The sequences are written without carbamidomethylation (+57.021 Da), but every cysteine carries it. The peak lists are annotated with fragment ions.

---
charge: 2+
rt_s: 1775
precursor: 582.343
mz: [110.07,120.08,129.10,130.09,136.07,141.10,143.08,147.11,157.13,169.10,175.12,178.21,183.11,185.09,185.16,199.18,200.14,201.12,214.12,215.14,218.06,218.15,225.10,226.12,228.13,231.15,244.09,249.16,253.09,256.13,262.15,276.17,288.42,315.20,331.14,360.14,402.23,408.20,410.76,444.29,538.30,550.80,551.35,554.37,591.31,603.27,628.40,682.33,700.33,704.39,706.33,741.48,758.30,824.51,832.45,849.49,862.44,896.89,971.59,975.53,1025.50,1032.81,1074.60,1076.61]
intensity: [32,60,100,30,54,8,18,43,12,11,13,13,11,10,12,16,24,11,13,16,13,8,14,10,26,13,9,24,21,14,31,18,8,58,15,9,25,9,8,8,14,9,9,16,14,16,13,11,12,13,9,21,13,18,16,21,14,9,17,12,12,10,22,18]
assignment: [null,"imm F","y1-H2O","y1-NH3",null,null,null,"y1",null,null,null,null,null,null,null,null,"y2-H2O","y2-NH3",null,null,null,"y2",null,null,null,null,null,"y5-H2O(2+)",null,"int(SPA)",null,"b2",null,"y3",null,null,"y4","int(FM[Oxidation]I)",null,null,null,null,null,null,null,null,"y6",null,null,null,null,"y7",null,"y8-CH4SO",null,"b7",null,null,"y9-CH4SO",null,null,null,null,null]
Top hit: KFM[Oxidation]ILLSPAK
Chance of being right: 99%
Other contenders: nothing close
Calculated mass: 1162.6784 Da | Matched intensity: 43% | From protein: Branched-chain-amino-acid aminotransferase (Fjoh_4770, A5FAK5) | Protein positions: 161-170 | Taxon: Flavobacterium johnsoniae | Precursor neutral mass: 1162.671 Da | Stretches of unproven order: K1-F2

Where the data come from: Sample species: Flavobacterium johnsoniae UW101. The sample: strain: UW101; material: soluble fraction; extract: SDS-PAGE gel bands, trypsin digest. Protein digestion was performed with trypsin. Recorded on Orbitrap Fusion Lumos.